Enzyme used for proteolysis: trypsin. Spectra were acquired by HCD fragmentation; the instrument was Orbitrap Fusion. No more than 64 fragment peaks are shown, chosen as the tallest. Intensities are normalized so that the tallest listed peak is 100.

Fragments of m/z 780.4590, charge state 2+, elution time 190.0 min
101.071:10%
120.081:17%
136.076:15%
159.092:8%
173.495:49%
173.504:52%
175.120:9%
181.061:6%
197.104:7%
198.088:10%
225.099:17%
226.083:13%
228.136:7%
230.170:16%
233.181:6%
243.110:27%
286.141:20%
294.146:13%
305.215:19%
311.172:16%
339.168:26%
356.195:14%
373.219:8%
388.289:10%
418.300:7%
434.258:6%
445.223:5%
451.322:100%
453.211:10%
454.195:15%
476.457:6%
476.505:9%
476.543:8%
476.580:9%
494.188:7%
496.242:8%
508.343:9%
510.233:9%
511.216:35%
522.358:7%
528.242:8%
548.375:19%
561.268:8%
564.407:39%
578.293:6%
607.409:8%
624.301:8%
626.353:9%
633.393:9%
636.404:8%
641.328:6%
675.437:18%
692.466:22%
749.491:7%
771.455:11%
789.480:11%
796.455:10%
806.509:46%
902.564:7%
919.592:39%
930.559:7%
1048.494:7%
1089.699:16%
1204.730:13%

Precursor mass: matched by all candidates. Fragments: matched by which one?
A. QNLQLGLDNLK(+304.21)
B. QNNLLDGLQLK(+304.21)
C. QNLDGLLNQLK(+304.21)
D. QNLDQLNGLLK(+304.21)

Best fit: C

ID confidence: 0.99
Assigned peaks:
a1	101.071
b2-H2O	225.099
b2-NH3	226.083
int(NL)	228.136
b2	243.110
int(LDG)	286.141
tag ion	305.215
b3-NH3	339.168
b3	356.195
y1	451.322
b4-H2O	453.211
b4-NH3	454.195
b5-H2O	510.233
b5-NH3	511.216
b5	528.242
y2	564.407
b6-NH3	624.301
b6	641.328
y3-NH3	675.437
y3	692.466
p-H2O^2+	771.455
y4-NH3	789.480
y4	806.509
y5-NH3	902.564
y5	919.592
y7	1089.699
y8	1204.730